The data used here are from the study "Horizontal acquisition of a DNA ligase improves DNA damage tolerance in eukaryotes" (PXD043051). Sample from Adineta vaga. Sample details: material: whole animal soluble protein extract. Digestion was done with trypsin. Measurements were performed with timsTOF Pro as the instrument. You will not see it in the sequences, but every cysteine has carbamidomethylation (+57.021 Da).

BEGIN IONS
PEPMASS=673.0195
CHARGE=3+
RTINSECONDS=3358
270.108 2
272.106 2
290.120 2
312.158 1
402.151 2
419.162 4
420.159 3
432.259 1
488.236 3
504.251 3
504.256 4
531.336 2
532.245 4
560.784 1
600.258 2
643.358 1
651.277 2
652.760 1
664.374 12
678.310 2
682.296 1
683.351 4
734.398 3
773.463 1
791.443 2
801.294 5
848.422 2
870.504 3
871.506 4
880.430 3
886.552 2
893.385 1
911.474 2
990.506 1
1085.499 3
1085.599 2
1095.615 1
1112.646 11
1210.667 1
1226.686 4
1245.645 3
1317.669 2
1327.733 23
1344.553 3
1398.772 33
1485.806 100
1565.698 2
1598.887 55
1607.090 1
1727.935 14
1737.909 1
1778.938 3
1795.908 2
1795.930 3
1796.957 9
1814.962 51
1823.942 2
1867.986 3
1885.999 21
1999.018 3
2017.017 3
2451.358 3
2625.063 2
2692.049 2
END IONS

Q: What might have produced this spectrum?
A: MASELSATNPDLIETLRR
Estimated confidence: 99%

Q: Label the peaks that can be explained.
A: 1112.646 y9; 1226.686 y10; 1327.733 y11; 664.374 y11^2; 1398.772 y12; 1485.806 y13; 1598.887 y14; 1727.935 y15; 1814.962 y16; 1885.999 y17; 290.120 b3; 419.162 b4; 532.245 b5; 1095.615 y9-NH3; 734.398 y13-H2O^2; 791.443 y14-NH3^2; 1796.957 y16-H2O; 1867.986 y17-H2O; 272.106 b3-H2O; 504.251 a5

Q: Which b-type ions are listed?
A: b3, b4 and b5.